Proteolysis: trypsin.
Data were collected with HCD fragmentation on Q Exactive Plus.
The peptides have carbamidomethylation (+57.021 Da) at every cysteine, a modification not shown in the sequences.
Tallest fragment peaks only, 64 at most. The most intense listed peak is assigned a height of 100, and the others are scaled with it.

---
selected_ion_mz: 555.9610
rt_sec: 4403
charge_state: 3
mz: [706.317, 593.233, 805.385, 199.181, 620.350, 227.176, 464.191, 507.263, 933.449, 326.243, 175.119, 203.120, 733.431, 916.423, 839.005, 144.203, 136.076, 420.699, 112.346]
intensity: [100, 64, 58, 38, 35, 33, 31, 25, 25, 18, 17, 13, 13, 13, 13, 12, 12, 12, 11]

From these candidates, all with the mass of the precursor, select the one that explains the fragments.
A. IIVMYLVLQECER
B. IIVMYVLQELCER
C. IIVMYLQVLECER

The answer is C.

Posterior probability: 99%
Peak labels: imm Y at 136.076, y1 at 175.119, a2 at 199.181, b2 at 227.176, b3 at 326.243, y3 at 464.191, internal-IVMY at 507.263, y4 at 593.233, b5 at 620.350, y5 at 706.317, b6 at 733.431, y6 at 805.385, y7-NH3 at 916.423, y7 at 933.449